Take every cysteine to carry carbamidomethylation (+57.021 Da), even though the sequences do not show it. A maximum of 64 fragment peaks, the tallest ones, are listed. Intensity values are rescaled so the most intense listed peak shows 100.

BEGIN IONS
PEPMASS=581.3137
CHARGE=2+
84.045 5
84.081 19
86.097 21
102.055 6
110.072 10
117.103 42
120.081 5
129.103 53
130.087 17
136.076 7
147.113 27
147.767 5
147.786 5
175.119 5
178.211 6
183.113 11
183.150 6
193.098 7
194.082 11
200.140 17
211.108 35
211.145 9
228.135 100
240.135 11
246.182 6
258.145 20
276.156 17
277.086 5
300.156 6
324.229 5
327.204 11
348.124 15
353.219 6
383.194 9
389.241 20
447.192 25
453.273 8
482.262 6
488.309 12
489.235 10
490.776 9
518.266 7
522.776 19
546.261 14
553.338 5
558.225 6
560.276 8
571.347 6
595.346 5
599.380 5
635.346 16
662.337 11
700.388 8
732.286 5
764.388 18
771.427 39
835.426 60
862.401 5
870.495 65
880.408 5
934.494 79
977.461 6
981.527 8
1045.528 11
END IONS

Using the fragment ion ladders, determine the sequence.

The precursor's neutral mass is 1160.613 Da, given m/z 581.3137 and charge 2+.

We read the y series from the C-terminus, starting from water plus a proton (19.018):
y1 147.113: +128.095 = K
y2 276.156: +129.043 = E
y3 389.241: +113.085 = L/I
y4 488.309: +99.068 = V
y5 635.346: +147.037 = M(+15.99)
y6 764.388: +129.042 = E
y7 835.426: +71.038 = A
y8 934.494: +99.068 = V
What is left from the last y ion to MH+: 227.13 = a gap that could be A + R, or L/I + N, or Q + V

Reading the b ions from the N-terminus, with a proton (1.007) as the start:
b2 228.135: +227.128 = a gap that could be A + R, or L/I + N, or Q + V
b3 327.204: +99.069 = V

The steps fix [gap 227.128]VAEM[Oxidation]VLEK, where a mass stands for residues that they leave open. Each L may be isoleucine.

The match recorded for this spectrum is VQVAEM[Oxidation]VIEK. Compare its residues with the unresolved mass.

227.128 = VQ (calculated 227.127)
Its calculated mass is 1160.611 Da, and the precursor gives 1160.613.

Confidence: very strong
Fragment ions:
- immonium E-H2O, 84.045
- immonium K-NH3, 84.081
- immonium L/I, 86.097
- immonium E, 102.055
- y1-H2O, 129.103
- y1-NH3, 130.087
- y1, 147.113
- a2, 200.140
- b2-NH3, 211.108
- b2, 228.135
- y2-H2O, 258.145
- y2, 276.156
- EM[Oxidation] internal, 277.086
- VAE internal, 300.156
- b3, 327.204
- AEM[Oxidation] internal, 348.124
- y3, 389.241
- VAEM[Oxidation] internal, 447.192
- y4, 488.309
- EM[Oxidation]VI internal, 489.235
- y9-H2O++, 522.776
- y5-CH4SO, 571.347
- y5, 635.346
- y6-CH4SO, 700.388
- y6, 764.388
- y7-CH4SO, 771.427
- y7, 835.426
- y8-CH4SO, 870.495
- y8, 934.494
- y9-NH3, 1045.528